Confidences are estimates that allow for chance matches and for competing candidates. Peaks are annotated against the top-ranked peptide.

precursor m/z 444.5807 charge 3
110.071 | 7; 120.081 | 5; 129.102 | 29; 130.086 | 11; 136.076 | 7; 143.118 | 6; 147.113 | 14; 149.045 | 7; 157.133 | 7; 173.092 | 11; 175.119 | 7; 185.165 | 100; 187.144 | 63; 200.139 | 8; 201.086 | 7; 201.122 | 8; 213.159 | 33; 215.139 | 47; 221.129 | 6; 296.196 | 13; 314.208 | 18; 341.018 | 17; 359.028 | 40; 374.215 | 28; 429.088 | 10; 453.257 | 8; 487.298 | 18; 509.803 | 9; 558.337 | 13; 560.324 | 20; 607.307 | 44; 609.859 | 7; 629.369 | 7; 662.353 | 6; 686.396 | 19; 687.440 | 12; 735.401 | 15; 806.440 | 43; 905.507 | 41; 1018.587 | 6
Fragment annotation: {"175.119": "y(1) +R", "374.215": "y(3) +AQ", "487.298": "y(4) +L", "558.337": "y(5) +A", "629.369": "y(6) +A", "686.396": "y(7) +G"}
Suggested sequence: TTSTAALGAALAQR
Estimated probability: 90%
Mods: none | Monoisotopic mass: 1330.7205 Da | Precursor mass error: -0.2 ppm | Matched intensity: 12% | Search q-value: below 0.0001 | Measured neutral mass: 1330.720 Da | Residues whose order the peaks leave open: T1-L7, A12-Q13
Probable co-eluting peptide: IVTLVAKPFSEK, charge 3, m/z 444.60; its peaks: y(1) 147.113, b(2) 213.159, b(3) 314.208, y(5) 607.307, y(6) 735.401, y(7) 806.440, y(8) 905.507, y(9) 1018.587

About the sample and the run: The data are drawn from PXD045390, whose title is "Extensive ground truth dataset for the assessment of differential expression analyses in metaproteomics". Peptides were generated by digestion with trypsin. Precursors were fragmented using HCD; instrument: Orbitrap Exploris 480.